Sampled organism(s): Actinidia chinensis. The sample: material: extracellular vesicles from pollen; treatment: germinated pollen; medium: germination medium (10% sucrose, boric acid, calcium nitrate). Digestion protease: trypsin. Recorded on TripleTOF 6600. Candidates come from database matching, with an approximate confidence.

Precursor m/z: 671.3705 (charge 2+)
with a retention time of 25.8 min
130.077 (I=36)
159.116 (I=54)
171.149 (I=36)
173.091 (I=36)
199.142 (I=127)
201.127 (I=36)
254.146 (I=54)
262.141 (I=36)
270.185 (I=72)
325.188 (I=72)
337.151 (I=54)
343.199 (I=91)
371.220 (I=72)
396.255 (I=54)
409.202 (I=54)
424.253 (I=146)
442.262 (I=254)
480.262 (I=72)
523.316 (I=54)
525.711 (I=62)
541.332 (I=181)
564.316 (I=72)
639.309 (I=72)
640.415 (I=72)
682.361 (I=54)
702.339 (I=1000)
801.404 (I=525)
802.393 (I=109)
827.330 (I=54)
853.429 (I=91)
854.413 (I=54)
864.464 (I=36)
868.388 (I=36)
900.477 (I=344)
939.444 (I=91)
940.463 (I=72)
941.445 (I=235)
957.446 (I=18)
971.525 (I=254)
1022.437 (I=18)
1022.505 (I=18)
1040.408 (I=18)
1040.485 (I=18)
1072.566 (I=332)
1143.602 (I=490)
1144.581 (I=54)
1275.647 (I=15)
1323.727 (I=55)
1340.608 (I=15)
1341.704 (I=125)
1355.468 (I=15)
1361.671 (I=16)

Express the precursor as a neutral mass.
M = (m/z − 1.00728) × 2 = 1340.726 Da.

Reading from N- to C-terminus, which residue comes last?
Arginine, symbol R.

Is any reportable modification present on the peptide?
None.

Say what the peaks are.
{"y(6)": 702.339, "y(7) +V": 801.404, "y(8) +V": 900.477, "y(9) +A": 971.525, "y(10) +T": 1072.566, "y(11) +A": 1143.602, "b(2) +VV": 199.142, "b(3) +A": 270.185, "b(5) +TA": 442.262, "b(6) +V": 541.332, "b(7) +V": 640.415, "b(5)-H2O": 424.253, "b(6)-H2O": 523.316, "a(2)": 171.149, "int(AT)": 173.091, "int(VATA)": 343.199}

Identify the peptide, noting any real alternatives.
VVATAVVPDEVSR (secure)

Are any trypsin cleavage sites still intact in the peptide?
Zero.